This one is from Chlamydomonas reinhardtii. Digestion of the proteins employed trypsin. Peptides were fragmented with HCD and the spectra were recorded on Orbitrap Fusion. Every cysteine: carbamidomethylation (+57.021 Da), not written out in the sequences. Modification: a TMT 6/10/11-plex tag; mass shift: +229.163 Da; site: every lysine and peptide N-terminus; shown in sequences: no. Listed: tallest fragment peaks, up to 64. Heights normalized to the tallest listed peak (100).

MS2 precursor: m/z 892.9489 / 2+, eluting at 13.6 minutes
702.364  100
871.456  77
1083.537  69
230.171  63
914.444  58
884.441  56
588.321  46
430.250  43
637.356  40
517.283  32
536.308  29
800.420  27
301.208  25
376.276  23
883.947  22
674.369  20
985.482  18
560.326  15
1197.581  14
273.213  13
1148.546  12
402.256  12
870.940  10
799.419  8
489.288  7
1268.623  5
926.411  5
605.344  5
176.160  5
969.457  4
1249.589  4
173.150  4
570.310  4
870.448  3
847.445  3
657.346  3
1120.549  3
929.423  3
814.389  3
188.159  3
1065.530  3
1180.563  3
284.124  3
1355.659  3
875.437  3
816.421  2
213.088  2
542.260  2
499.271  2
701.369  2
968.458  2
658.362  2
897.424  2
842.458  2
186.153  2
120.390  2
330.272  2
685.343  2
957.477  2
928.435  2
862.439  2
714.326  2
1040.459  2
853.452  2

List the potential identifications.
AESANPDAYTCK
Assignment confidence: 0.99

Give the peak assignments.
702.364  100 b5
871.456  77 y5
1083.537  69 y7
230.171  63 intact tag
914.444  58 b7
884.441  56 precursor-NH3++
588.321  46 b4
430.250  43 b2
637.356  40 y3
517.283  32 b3
536.308  29 y2
800.420  27 y4
301.208  25 b1
376.276  23 y1
883.947  22 precursor-H2O++
674.369  20 a5
985.482  18 b8
560.326  15 a4
1197.581  14 y8
273.213  13 a1
1148.546  12 b9
402.256  12 a2
870.940  10 n/a
799.419  8 b6
489.288  7 a3
1268.623  5 y9
926.411  5 n/a
605.344  5 n/a
176.160  5 n/a
969.457  4 y6-NH3
1249.589  4 b10
173.150  4 n/a
570.310  4 b4-H2O
870.448  3 n/a
847.445  3 n/a
657.346  3 n/a
1120.549  3 a9
929.423  3 n/a
814.389  3 n/a
188.159  3 n/a
1065.530  3 y7-H2O
1180.563  3 y8-NH3
284.124  3 PDA internal
1355.659  3 y10
875.437  3 n/a
816.421  2 n/a
213.088  2 PD internal
542.260  2 n/a
499.271  2 b3-H2O
701.369  2 n/a
968.458  2 b8-NH3
658.362  2 n/a
897.424  2 b7-NH3
842.458  2 n/a
186.153  2 n/a
120.390  2 n/a
330.272  2 n/a
685.343  2 b5-NH3
957.477  2 n/a
928.435  2 n/a
862.439  2 n/a
714.326  2 n/a
1040.459  2 n/a
853.452  2 y5-H2O

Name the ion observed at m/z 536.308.
The m/z 536.308 peak is y2, meaning the last 2 residues (CK), charge 1+.